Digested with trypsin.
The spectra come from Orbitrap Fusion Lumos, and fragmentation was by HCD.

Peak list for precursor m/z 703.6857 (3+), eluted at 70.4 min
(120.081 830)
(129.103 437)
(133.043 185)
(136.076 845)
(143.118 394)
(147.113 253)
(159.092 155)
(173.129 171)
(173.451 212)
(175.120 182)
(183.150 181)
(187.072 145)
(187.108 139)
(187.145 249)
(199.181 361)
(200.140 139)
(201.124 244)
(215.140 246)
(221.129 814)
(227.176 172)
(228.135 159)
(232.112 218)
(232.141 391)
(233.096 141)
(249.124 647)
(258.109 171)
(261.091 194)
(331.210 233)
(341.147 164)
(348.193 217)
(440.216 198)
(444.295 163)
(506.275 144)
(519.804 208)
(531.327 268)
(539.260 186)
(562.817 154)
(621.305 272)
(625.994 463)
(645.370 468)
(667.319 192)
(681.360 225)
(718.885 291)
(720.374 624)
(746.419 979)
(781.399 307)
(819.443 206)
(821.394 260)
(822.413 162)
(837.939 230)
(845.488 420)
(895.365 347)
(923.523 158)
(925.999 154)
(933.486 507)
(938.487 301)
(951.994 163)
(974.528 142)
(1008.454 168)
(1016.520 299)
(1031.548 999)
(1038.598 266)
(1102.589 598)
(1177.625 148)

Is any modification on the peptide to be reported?
Yes, list carbamidomethylation on C7.

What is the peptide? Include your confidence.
{"TFVSNGC(+57.02)QIAGEVTNSIVGR": "very strong, 99%"}

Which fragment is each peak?
imm(F) 120.081
imm(C(cam)) 133.043
y1 175.120
a2 221.129
y2 232.141
b2 249.124
int AGE 258.109
y3 331.210
b3 348.193
y4 444.295
y5 531.327
y6 645.370
y7 746.419
y8 845.488
y9 974.528
y10 1031.548
y11 1102.589

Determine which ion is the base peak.
Ion: y10. m/z: 1031.548. Corresponds to the last 10 residues (GEVTNSIVGR), charge 1+.